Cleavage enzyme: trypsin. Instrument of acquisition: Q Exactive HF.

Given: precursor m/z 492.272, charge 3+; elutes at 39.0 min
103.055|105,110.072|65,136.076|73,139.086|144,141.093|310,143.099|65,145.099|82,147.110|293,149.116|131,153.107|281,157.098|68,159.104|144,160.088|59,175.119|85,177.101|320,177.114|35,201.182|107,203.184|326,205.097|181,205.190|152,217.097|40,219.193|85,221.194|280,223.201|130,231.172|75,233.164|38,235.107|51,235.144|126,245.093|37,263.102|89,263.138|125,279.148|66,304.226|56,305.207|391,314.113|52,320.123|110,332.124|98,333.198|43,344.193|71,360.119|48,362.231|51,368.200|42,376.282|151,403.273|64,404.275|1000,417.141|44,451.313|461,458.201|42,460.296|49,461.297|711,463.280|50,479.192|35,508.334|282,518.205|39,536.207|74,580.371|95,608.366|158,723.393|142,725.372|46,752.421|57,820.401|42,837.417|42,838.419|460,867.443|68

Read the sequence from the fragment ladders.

The neutral mass of the precursor (m/z 492.272, 3+) is 1473.794 Da.

y series | from C-terminus | start H2O + H+ (19.018):
y1 451.313: +432.295 = K(+304.21)
y2 508.334: +57.021 = G
y ion 867.443: +359.109 = a stretch that the mass alone does not identify
Final y -> MH+: 607.36 = tentatively F + R, or M(+15.99) + R, after taking off the terminal +304.21, order unknown

The b-ion series, read from the N-terminus, with a start of 1.007 (one proton):
b1 404.275: +403.268 = V with the terminal +304.21
b2 461.297: +57.022 = G
b3 608.366: +147.069 = F
b4 723.393: +115.027 = D
b5 838.419: +115.026 = D
Subtract the last b ion from the whole peptide (MH+, less water): 618.37 = tentatively K(+304.21) + W, order unknown

From b 838.419, y 508.334 and the neutral mass: 129.06 = E

matched_peptide = (itraq8)-VGFDDEGK(itraq8); calculated_mass = 1473.792 Da.

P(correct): 99%
Peaks accounted for: 451.313 [y1], 508.334 [y2], 867.443 [y5], 404.275 [b1], 461.297 [b2], 608.366 [b3], 723.393 [b4], 838.419 [b5], 368.200 [y4-NH3^2], 820.401 [b5-H2O], 376.282 [a1], 580.371 [a3], 320.123 [int(GFD)]